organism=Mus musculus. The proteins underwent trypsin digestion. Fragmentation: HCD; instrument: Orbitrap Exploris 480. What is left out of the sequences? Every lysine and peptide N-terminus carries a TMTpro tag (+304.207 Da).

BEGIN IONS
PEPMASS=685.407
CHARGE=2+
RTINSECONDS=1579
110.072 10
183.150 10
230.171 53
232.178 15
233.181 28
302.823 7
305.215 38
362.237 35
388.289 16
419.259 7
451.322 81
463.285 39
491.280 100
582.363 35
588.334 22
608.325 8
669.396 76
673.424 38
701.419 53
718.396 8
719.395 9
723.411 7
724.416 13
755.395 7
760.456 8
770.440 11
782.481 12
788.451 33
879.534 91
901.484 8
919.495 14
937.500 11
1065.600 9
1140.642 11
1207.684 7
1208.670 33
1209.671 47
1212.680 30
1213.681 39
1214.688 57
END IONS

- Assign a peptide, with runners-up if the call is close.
    GEPISMK | 99%

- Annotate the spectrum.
  305.215 tag ion
362.237 b1
451.322 y1
463.285 a2
491.280 b2
582.363 y2
588.334 b3
669.396 y3
673.424 a4
701.419 b4
760.456 a5
770.440 b5-H2O
782.481 y4
788.451 b5
879.534 y5
901.484 b6-H2O
919.495 b6

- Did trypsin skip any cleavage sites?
  None were missed.

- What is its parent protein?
  Cytochrome P450 3A25 (Cyp3a25, O09158), residues 167 to 173.

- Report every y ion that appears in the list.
  y1, y2, y3, y4 and y5.